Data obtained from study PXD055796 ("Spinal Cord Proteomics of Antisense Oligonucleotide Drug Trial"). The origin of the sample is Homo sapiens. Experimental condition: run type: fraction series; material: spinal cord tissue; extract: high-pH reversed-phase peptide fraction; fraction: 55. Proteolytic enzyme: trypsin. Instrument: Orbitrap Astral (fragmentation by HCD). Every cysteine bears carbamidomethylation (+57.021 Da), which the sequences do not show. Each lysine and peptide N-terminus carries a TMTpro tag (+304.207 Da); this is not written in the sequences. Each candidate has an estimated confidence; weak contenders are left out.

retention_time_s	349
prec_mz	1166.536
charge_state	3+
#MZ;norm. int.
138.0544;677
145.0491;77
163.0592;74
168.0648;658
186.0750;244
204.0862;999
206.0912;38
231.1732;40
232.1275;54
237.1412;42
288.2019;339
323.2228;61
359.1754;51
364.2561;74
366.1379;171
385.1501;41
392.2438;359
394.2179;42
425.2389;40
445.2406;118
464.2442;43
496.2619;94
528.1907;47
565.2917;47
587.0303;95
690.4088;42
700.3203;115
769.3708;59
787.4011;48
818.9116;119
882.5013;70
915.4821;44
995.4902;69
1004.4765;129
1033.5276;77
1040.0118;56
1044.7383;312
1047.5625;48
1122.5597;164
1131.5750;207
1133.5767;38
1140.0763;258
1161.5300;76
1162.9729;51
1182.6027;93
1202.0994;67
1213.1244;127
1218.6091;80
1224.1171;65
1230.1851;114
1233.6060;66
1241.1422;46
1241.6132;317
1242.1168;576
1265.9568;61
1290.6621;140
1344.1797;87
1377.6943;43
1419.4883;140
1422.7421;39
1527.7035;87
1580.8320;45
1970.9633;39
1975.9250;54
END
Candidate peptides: unknown
Observed mass: 3496.586 Da